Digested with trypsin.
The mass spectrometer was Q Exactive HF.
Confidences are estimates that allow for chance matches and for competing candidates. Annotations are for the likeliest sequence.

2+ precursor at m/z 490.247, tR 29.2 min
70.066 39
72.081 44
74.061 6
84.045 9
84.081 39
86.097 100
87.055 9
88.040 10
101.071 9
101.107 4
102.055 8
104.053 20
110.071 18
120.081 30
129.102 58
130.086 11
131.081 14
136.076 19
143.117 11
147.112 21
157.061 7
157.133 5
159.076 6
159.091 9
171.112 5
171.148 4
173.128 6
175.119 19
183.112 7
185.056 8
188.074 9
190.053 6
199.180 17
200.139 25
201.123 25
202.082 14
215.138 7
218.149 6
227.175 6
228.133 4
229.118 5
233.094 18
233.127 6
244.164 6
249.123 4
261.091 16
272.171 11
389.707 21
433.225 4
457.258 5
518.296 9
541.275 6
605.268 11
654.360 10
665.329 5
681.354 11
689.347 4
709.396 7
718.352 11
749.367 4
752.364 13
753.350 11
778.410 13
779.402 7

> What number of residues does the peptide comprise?
Length: 8 residues.

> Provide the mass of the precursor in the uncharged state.
Applying (m/z − 1.00728) × 2 yields 978.479 Da.

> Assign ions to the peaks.
175.119	y1+ +R
518.296	y4+ +ETI
681.354	y5+ +Y
778.410	y6+ +P
389.707	y6++
202.082	b2+ +SN
185.056	b2-NH3+
70.066	imm(P)
74.061	imm(T)
84.045	imm(E-H2O)
86.097	imm(L/I)
87.055	imm(N)
102.055	imm(E)
136.076	imm(Y)

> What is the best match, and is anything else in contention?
{"SNPYETIR": "99%"}

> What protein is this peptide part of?
Cap-specific mRNA (nucleoside-2'-O-)-methyltransferase 1 (A0A7M7G8T8), residues 279 to 286; number of other genes with the same peptide: 1.